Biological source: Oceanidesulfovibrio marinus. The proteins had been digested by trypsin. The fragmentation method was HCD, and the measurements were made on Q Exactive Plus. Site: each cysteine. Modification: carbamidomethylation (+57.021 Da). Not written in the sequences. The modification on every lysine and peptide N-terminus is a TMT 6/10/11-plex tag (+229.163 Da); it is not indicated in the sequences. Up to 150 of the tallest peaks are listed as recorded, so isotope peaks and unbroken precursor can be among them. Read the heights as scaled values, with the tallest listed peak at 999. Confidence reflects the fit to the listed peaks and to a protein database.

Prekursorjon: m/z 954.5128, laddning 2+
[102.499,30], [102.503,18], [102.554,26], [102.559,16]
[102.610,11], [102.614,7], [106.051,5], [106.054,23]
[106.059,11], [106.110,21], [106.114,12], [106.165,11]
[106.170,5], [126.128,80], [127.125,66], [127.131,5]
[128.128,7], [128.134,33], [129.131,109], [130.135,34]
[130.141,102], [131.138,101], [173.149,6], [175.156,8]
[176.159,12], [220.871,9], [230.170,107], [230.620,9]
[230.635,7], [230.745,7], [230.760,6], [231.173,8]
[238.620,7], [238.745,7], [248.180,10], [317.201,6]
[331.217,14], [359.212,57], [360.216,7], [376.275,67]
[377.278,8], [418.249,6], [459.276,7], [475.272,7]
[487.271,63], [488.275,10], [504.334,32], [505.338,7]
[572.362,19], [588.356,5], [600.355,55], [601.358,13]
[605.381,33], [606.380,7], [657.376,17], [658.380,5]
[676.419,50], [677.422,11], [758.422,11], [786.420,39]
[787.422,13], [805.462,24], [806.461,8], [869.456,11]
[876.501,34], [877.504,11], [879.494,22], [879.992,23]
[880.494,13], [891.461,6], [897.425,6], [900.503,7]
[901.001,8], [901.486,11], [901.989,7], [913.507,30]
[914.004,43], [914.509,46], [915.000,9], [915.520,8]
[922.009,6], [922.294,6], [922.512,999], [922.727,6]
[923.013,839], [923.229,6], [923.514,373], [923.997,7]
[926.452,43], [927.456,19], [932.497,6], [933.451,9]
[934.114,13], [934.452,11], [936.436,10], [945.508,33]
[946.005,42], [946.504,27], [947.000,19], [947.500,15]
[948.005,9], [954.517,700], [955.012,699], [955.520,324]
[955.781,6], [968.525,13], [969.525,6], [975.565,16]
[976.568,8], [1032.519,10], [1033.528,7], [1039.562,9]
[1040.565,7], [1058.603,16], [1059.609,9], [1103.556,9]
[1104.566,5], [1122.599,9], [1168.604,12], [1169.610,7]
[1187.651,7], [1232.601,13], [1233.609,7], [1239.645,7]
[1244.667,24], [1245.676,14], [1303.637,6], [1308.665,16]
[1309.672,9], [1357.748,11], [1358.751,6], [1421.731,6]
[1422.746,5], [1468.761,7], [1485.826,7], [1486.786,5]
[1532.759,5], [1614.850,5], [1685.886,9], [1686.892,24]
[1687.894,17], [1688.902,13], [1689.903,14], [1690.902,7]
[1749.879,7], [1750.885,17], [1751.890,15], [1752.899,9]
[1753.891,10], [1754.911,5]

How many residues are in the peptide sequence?
13 residues in total.

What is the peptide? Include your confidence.
EQLGEM(+15.99)VAEATQK (very strong)

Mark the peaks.
376.28  y1
504.33  y2
605.38  y3
676.42  y4
805.46  y5
876.50  y6
975.57  y7
1122.60  y8
1308.67  y10
359.21  b1
487.27  b2
600.36  b3
657.38  b4
786.42  b5
933.45  b6
1032.52  b7
1103.56  b8
1232.60  b9
1303.64  b10
588.36  y3-NH3
1058.60  y8-CH4SO
1187.65  y9-CH4SO
1244.67  y10-CH4SO
1357.75  y11-CH4SO
869.46  b6-CH4SO
968.53  b7-CH4SO
1039.56  b8-CH4SO
1168.60  b9-CH4SO
1239.65  b10-CH4SO
331.22  a1
459.28  a2
572.36  a3
758.42  a5
922.51  prec-CH4SO 2+
945.51  prec-H2O 2+
946.01  prec-NH3 2+
230.17  cleaved tag
126.13  tag reporter
127.13  tag reporter
127.13  tag reporter
128.13  tag reporter
128.13  tag reporter
129.13  tag reporter
130.14  tag reporter
130.14  tag reporter
131.14  tag reporter
360.22  b1 isotope
377.28  y1 isotope
488.28  b2 isotope
505.34  y2 isotope
601.36  b3 isotope
606.38  y3 isotope
658.38  b4 isotope
677.42  y4 isotope
787.42  b5 isotope
806.46  y5 isotope
877.50  y6 isotope
923.01  prec-CH4SO 2+ isotope
923.51  prec-CH4SO 2+ 2nd isotope
934.45  b6 isotope
946.50  prec-NH3 2+ isotope
947.00  prec-NH3 2+ 2nd isotope
947.50  prec-NH3 2+ 3rd isotope
969.53  b7-CH4SO isotope
976.57  y7 isotope
1033.53  b7 isotope
1040.57  b8-CH4SO isotope
1059.61  y8-CH4SO isotope
1104.57  b8 isotope
1169.61  b9-CH4SO isotope
1233.61  b9 isotope
1245.68  y10-CH4SO isotope
1309.67  y10 isotope
1358.75  y11-CH4SO isotope

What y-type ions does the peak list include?
y1, y2, y3, y4, y5, y6, y7, y8 and y10.